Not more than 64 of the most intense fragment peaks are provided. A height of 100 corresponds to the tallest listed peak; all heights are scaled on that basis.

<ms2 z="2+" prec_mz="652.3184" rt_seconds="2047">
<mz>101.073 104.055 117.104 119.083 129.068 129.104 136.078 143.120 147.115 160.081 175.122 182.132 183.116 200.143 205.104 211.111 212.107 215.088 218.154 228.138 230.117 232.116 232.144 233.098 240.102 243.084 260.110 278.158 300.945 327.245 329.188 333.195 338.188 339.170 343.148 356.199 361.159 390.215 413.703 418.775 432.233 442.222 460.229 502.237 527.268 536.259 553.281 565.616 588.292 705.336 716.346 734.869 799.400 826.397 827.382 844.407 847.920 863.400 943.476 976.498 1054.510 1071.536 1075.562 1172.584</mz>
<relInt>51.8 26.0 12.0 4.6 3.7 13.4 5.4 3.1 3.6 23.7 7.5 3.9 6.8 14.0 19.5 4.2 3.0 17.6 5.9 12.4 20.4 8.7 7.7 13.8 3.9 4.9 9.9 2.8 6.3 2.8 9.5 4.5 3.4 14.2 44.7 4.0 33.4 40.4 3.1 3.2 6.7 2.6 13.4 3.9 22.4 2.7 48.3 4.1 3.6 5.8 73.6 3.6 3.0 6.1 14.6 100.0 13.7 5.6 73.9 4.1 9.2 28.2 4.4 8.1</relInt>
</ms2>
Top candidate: MTQVQYYGTGR [0.99]
PTMs: none
Chemical formula: C56H86N16O18S
Calculated monoisotopic mass: 1302.6027 Da
Mass error: +15.0 ppm
Explained intensity: 80%
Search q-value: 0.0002
Organism: Brochothrix thermosphacta
Peak labels: 175.122: y1+, 232.144: y2+, 333.195: y3+, 390.215: y4+, 553.281: y5+, 716.346: y6+, 844.407: y7+, 943.476: y8+, 1071.536: y9+, 1172.584: y10+, 233.098: b2+, 361.159: b3+, 460.229: b4+, 588.292: b5+, 536.259: y5-NH3+, 826.397: y7-H2O+, 827.382: y7-NH3+, 413.703: y7-H2O++, 1054.510: y9-NH3+, 527.268: y9-H2O++, 215.088: b2-H2O+, 343.148: b3-H2O+, 442.222: b4-H2O+, 205.104: a2+, 432.233: a4+, 200.143: int(QV-CO), 212.107: int(TQ-H2O), 228.138: int(QV), 230.117: int(TQ), 329.188: int(TQV), 356.199: int(QVQ), 101.073: imm. Q, 104.055: imm. M, 136.078: imm. Y
Further peaks fit a co-eluting peptide: KVVISAPASGDMK (2+), giving 147.115: y1+, 278.158: y2+, 327.245: b3+, 705.336: y7+, 863.400: y9+, 1075.562: y11+

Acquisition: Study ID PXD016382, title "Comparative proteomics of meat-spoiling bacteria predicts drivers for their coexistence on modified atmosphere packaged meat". The sample: material: bacterial cells; medium: meat simulation medium; time: exponential growth phase. The proteins underwent trypsin digestion. Spectra were recorded on Q Exactive HF-X using HCD fragmentation.